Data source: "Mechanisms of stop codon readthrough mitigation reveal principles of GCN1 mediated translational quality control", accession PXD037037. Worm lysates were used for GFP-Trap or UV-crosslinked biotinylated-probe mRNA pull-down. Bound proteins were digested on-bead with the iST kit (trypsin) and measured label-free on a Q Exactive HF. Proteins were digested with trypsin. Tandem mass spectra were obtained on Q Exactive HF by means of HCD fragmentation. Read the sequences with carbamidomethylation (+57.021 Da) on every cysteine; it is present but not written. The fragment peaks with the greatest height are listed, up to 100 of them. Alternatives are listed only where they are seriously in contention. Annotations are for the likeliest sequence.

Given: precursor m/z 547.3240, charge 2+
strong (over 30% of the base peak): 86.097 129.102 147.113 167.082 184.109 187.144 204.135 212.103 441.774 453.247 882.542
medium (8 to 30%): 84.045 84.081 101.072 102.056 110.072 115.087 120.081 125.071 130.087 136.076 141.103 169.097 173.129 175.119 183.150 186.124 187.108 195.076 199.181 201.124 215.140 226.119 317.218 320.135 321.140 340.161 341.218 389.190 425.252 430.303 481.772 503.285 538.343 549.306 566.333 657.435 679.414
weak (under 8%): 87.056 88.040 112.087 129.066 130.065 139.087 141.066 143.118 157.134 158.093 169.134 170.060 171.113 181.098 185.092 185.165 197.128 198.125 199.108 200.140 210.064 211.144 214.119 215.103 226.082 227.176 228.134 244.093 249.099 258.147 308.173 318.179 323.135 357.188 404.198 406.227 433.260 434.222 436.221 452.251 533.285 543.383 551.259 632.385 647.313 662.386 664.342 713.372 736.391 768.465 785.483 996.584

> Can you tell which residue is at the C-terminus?
Lysine (K).

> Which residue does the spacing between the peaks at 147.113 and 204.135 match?
A gap of 57.022 fits glycine (G), residue mass 57.021.

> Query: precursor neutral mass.
1092.633 Da, the result of (m/z minus 1.00728) times 2.

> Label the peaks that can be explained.
imm(Q-NH3) (84.045), imm(K-NH3) (84.081), imm(L/I) (86.097), imm(N) (87.056), imm(Q) (101.072), y1-H2O (129.102), y1-NH3 (130.087), int IG-CO (143.118), y1 (147.113), int IG (171.113), a2 (184.109), y2-H2O (186.124), y2-NH3 (187.108), b2-NH3 (195.076), int PQ-CO (198.125), int LL-CO (199.181), int NL-CO (200.140), y2 (204.135), b2 (212.103), int PQ (226.119), int LL (227.176), int NL (228.134), y3 (317.218), int NPQ (340.161), int NLL (341.218), y4 (430.303), y8-NH3(2+) (433.260), y8(2+) (441.774), int PQNL (453.247), y5 (543.383), b5 (551.259), int PQNLL (566.333), b6-NH3 (647.313), y6 (657.435), b6 (664.342), int PQNLLI (679.414), y7-NH3 (768.465), y7 (785.483), y8 (882.542), y9 (996.584)

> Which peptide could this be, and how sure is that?
PNPQNLLIGK 0.99

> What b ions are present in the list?
b2, b5 and b6.

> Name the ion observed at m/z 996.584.
For m/z 996.584, the assignment is y9: the last 9 residues (NPQNLLIGK), charge 1+.

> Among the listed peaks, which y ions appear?
y1, y2, y3, y4, y5, y6, y7, y8 and y9.

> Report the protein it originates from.
Putative rRNA methyltransferase (CELE_H06I04.3, Q9N5N9, Caenorhabditis elegans), residues 228 to 237.